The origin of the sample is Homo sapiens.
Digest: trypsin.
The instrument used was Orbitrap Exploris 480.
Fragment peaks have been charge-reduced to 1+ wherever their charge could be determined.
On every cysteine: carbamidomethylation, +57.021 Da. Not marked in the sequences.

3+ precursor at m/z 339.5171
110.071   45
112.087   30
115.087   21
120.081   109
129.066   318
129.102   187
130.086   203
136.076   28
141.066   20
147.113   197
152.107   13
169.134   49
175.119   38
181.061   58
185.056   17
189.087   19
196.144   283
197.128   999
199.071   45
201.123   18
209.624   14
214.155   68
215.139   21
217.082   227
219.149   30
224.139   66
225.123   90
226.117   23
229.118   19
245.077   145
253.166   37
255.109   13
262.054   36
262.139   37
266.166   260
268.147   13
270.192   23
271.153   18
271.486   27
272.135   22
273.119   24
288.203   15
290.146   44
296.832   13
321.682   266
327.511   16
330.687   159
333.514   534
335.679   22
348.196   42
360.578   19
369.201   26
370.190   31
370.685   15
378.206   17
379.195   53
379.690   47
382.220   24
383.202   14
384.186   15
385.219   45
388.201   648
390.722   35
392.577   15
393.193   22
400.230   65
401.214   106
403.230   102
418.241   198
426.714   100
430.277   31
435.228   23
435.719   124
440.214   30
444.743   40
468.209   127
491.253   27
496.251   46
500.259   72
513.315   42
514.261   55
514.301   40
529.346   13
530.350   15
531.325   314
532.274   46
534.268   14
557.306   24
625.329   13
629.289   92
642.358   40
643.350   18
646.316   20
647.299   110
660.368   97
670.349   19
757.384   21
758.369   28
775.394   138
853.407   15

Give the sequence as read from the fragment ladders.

Precursor m/z 339.5171, charge 3+, neutral mass 1015.529 Da.

y ladder from the C-terminus, baseline water + proton = 19.018:
y1 147.113: +128.095 = K
y2 262.139: +115.026 = D
y3 418.241: +156.102 = R
y4 531.325: +113.084 = L/I
y5 660.368: +129.043 = E
y6 775.394: +115.026 = D
Between the last y ion and the whole peptide (MH+): 241.14 = perhaps L/I + Q (order unknown)

Sequence with mass gaps: {241.14}DELRDK. L stands for leucine or isoleucine, which have the same mass.

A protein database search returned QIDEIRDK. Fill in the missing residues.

- QI: calculated 241.143, observed 241.14
Whole peptide: calculated 1015.530 Da, measured 1015.529.

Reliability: secure
Fragment annotation: 147.11 is y1; 262.14 is y2; 418.24 is y3; 209.62 is y3^2; 531.33 is y4; 266.17 is y4^2; 660.37 is y5; 330.69 is y5^2; 775.39 is y6; 388.20 is y6^2; 444.74 is y7^2; 296.83 is y7^3; 378.21 is b6^2; 435.72 is b7^2; 129.10 is y1-H2O; 130.09 is y1-NH3; 400.23 is y3-H2O; 401.21 is y3-NH3; 513.32 is y4-H2O; 514.30 is y4-NH3; 642.36 is y5-H2O; 321.68 is y5-H2O^2; 757.38 is y6-H2O; 758.37 is y6-NH3; 379.20 is y6-H2O^2; 379.69 is y6-NH3^2; 224.14 is b2-H2O; 225.12 is b2-NH3; 468.21 is b4-H2O; 369.20 is b6-H2O^2; 853.41 is b7-NH3; 426.71 is b7-H2O^2; 214.16 is a2; 333.51 is p-H2O^3; 201.12 is ID-CO internal; 217.08 is DE-CO internal; 229.12 is ID internal; 245.08 is DE internal; 270.19 is IR internal; 272.14 is RD internal; 385.22 is IRD internal; 514.26 is DEIR internal; 112.09 is imm(R-NH3)